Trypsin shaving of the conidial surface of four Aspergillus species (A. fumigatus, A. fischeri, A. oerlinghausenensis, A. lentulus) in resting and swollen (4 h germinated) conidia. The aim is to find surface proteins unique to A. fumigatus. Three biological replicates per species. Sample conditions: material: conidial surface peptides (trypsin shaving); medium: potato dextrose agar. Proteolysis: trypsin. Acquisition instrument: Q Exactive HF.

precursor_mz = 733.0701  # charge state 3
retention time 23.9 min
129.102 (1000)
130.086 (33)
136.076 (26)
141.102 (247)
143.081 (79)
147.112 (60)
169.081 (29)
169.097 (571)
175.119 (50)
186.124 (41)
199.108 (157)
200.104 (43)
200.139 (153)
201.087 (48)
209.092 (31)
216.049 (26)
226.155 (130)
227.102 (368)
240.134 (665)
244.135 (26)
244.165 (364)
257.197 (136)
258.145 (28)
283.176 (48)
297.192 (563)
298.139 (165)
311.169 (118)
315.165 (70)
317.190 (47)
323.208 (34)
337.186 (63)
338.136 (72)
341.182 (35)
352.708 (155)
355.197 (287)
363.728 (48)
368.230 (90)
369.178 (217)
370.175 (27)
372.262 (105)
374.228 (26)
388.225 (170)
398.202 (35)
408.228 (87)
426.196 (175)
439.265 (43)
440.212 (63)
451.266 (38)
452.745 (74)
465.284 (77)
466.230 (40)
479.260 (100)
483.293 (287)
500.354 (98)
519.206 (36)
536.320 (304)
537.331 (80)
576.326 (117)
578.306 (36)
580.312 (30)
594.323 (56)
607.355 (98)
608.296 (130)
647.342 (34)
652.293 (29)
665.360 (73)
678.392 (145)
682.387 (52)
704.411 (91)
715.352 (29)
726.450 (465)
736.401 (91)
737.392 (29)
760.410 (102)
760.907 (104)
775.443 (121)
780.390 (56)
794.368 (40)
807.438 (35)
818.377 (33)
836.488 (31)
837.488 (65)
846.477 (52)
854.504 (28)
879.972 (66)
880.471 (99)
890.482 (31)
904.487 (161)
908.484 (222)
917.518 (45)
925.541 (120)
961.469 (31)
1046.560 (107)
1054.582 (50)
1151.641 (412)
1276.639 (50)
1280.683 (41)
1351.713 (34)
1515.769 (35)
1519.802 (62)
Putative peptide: AAPAKPAAPAAEPEAQPEKKPK (confident)
PTMs: none
Theoretical neutral mass: 2196.1903 Da
Matched intensity: 65%
Backbone bonds with an ion: 19 of 21
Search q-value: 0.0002
From protein: Elongation factor 1-gamma 1 (ALT_0895, A0AAN5YPZ5)
Measured neutral mass: 2196.188 Da
Stretches of unproven order: P17-E18
Labelled peaks: 129.102 y1-H2O, 130.086 y1-NH3, 143.081 b2, 147.112 y1, 226.155 y2-H2O, 240.134 b3, 244.165 y2, 283.176 a4, 297.192 internal-PAK, 298.139 internal-AEP, 311.169 b4, 337.186 internal-PAAP, 355.197 internal-PEK, 363.728 y6^2, 368.230 internal-APAK, 369.178 internal-PAAE, 372.262 y3, 388.225 b9^2, 426.196 internal-PEAQ, 439.265 b5, 465.284 internal-PAKPA, 466.230 internal-PAAEP, 479.260 internal-PAAPAA, 483.293 internal-PEKK, 500.354 y4, 536.320 b6, 576.326 y10^2, 607.355 b7, 652.293 internal-PEAQPE, 678.392 b8, 726.450 y6, 760.410 y14^2, 760.907 y14^2 13C, 775.443 b9, 836.488 y7-H2O, 837.488 y7-NH3, 846.477 b10, 854.504 y7, 879.972 y17^2, 880.471 y17^2 13C, 917.518 b11, 925.541 y8, 1046.560 b12, 1054.582 y9, 1151.641 y10, 1280.683 y11, 1351.713 y12, 1519.802 y14